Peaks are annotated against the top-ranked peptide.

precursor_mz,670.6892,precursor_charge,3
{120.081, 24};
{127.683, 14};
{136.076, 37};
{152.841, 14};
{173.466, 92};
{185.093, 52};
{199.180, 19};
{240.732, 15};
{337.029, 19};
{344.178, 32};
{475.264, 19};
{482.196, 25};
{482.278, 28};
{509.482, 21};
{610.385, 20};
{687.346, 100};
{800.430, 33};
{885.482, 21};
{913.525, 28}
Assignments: y3 +K(+58.01)NR 475.264, y5 +PD 687.346, y5(2+) 344.178, y6 +L 800.430, y7 +L 913.525, a2 185.093, imm. Y 136.076
Call: DPPDPYVSLLLLPDK(+58.01)NR
Conf.: 40%
Neutral mass: 2009.046 Da

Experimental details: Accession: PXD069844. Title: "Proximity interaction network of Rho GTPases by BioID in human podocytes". In terms of species, the sample is from Homo sapiens. The sample: material: immortalized podocytes, streptavidin pulldown; treatment: BioID bait Cdc42; genotype: wild type. Proteins were proteolysed with trypsin. The experiment used Orbitrap Fusion as its mass spectrometer.